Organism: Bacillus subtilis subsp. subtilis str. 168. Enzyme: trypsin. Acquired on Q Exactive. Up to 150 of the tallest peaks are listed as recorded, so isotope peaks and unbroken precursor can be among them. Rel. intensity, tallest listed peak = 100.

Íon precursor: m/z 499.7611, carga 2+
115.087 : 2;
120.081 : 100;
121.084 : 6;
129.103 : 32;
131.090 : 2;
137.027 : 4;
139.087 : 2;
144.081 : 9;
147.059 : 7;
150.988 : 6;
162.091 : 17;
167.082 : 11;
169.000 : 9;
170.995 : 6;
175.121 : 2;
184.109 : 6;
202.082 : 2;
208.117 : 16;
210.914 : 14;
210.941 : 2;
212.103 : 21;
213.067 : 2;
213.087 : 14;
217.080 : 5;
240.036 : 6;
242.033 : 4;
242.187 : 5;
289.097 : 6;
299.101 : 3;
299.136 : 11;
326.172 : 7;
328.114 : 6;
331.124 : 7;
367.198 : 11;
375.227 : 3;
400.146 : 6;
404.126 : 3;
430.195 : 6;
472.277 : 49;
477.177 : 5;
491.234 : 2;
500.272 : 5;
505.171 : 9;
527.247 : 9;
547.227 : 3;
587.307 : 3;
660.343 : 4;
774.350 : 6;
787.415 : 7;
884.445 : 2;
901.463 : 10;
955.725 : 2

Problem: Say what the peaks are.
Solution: 129.103 y1-H2O, 184.109 a2, 212.103 b2, 242.187 y2-H2O, 299.136 b3, 326.172 internal-IDP, 328.114 internal-DPD, 375.227 y3, 430.195 internal-NSID, 472.277 y4, 527.247 b5, 587.307 y5, 787.415 y7, 884.445 y8-NH3, 901.463 y8

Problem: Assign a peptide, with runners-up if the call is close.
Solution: PNSIDPDLK (confidence 99%)

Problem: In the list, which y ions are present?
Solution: y3, y4, y5, y7 and y8.

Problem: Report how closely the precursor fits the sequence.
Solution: The m/z calculates to 499.7613, so the error is -0.4 ppm.